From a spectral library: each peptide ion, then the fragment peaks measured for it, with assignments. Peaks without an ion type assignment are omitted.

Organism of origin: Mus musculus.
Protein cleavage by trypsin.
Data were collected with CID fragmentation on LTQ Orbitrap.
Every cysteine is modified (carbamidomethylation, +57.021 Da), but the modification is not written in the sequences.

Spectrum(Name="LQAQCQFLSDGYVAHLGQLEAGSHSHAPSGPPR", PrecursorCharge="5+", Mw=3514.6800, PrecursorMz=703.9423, mz=np.array([242.149, 305.668, 313.186, 441.244, 513.277, 593.788, 601.275, 610.329, 629.306, 645.656, 669.335, 693.827, 712.306, 729.333, 750.369, 750.871, 756.712, 775.719, 814.061, 842.910, 843.072, 859.375, 876.401, 880.766, 929.789, 969.457, 989.484, 1008.980, 1025.818]), int=np.array([5, 7, 3, 5, 3, 9, 3, 9, 13, 6, 8, 6, 3, 18, 3, 3, 9, 26, 29, 5, 100, 5, 34, 26, 10, 12, 7, 7, 4]), label=["b2+", "y6++", "b3+", "b4+", "y5+", "y12++", "b5+", "y6+", "y13++", "y19+++", "y20+++", "y14++", "b6-NH3+", "b6+", "y15++", "y15++ isotope", "y22+++", "y23+++", "y24+++", "y17++", "y25+++", "b7-NH3+", "b7+", "y26+++", "y27+++", "b27+++", "b8+", "b18++", "y29+++"])
P(correct): 99%

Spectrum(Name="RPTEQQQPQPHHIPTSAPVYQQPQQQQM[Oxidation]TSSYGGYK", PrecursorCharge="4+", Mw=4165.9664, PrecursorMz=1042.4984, mz=np.array([424.218, 587.281, 616.308, 674.313, 688.299, 697.305, 710.698, 761.344, 765.052, 765.387, 777.860, 789.399, 800.854, 801.350, 807.739, 809.860, 850.425, 862.392, 864.884, 873.889, 925.461, 937.918, 958.978, 967.483, 968.147, 968.483, 1009.427, 1010.833, 1019.450, 1053.519, 1065.543, 1102.531, 1117.511, 1136.214, 1137.485, 1147.075, 1165.225, 1194.235, 1211.104, 1248.590, 1265.544, 1266.625, 1267.600, 1275.133, 1286.603, 1340.958, 1387.688, 1393.602, 1451.718, 1515.747, 1601.693, 1618.713, 1746.770]), int=np.array([10, 8, 3, 14, 2, 4, 4, 15, 4, 6, 3, 9, 3, 9, 16, 94, 56, 14, 5, 16, 7, 7, 3, 22, 14, 29, 13, 14, 5, 10, 23, 15, 3, 10, 15, 21, 9, 6, 30, 19, 13, 3, 6, 100, 5, 14, 8, 8, 3, 4, 5, 49, 3]), label=["y4+", "y5+", "PVYQQ internal", "y6+", "y12-H2O++", "y12++", "b19+++", "y7+", "b20+++", "b20+++ isotope", "y14-CH4SO++", "b13++", "y14-H2O++", "y14-NH3++", "b21+++", "y14++", "b22+++", "y8+", "y15-H2O++", "y15++", "b24+++", "y16++", "b17-NH3++", "b17++", "b25+++", "b25+++ isotope", "y9+", "b26+++", "y17++", "b27+++", "b19++", "b28+++", "y19++", "b29+++", "y10+", "b20++", "b30+++", "b31+++", "b21++", "b32+++", "y11+", "b22-NH3++", "b33+++", "b22++", "b34+++", "b35+++", "b24++", "y12+", "b25++", "b26++", "y14-NH3+", "y14+", "y15+"])
P(correct): 99%

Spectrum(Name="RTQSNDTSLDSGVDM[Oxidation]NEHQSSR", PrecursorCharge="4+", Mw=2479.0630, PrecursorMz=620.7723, mz=np.array([351.661, 386.214, 393.179, 393.671, 402.185, 436.696, 445.701, 454.861, 493.203, 493.237, 502.243, 502.713, 530.898, 550.751, 559.756, 559.908, 560.227, 587.288, 593.591, 594.265, 600.761, 603.272, 609.761, 622.777, 631.783, 638.271, 672.312, 672.781, 681.317, 681.787, 702.315, 730.296, 738.830, 739.301, 786.837, 795.843, 803.363, 830.353, 839.359, 872.383, 880.877, 889.882, 890.393, 947.396, 1003.478]), int=np.array([3, 4, 2, 2, 20, 15, 5, 4, 4, 34, 16, 3, 13, 5, 27, 10, 25, 3, 4, 7, 2, 29, 22, 6, 8, 50, 4, 2, 13, 45, 9, 24, 2, 100, 11, 25, 10, 13, 31, 9, 2, 5, 18, 2, 4]), label=["b6++", "b3+", "b7-H2O++", "b7-NH3++", "b7++", "b8-H2O++", "b8++", "y12+++", "y13+++", "b9-H2O++", "b9++", "y8++", "y14+++", "b10-H2O++", "b10++", "y15+++", "y9++", "b5+", "y16+++", "b11-H2O++", "y10-H2O++", "b11++", "y10++", "b12-H2O++", "b12++", "y11++", "b13-H2O++", "y12-H2O++", "b13++", "y12++", "b6+", "y13-H2O++", "b14++", "y13++", "y14-H2O++", "y14++", "b7+", "y15-H2O++", "y15++", "b8-H2O+", "y16-H2O++", "y16++", "b8+", "y17++", "b9+"])
P(correct): 99%

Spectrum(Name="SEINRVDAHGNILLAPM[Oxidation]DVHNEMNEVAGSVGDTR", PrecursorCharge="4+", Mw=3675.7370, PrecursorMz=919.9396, mz=np.array([276.166, 448.214, 540.264, 597.286, 634.314, 653.827, 691.336, 710.369, 762.373, 766.911, 802.430, 814.404, 857.893, 861.441, 885.440, 903.940, 904.191, 904.442, 939.440, 939.774, 955.119, 972.463, 981.987, 990.481, 996.141, 1005.457, 1022.500, 1028.942, 1031.521, 1037.450, 1072.969, 1104.528, 1129.511, 1134.531, 1186.053, 1235.566, 1328.127, 1478.651]), int=np.array([14, 10, 7, 46, 10, 74, 54, 68, 71, 73, 100, 77, 44, 22, 11, 16, 32, 39, 37, 71, 44, 32, 38, 10, 26, 8, 11, 8, 8, 76, 43, 16, 56, 23, 52, 12, 12, 12]), label=["y2+", "y4+", "b10++", "b11++", "y6+", "b12++", "y7+", "b13++", "y8+", "b14++", "b15++", "b7+", "y16++", "y9+", "b8+", "parent-CH4SO++++", "parent-CH4SO++++ isotope", "parent-CH4SO++++ 2nd isotope", "b25+++", "b25+++ isotope", "y27+++", "b26+++", "b18++", "y10+", "b27+++", "y19-CH4SO++", "b9+", "y19-NH3++", "b19++", "y19++", "y20++", "y11+", "y21++", "b32+++", "y22++", "y12+", "y25++", "y14+"])
P(correct): 99%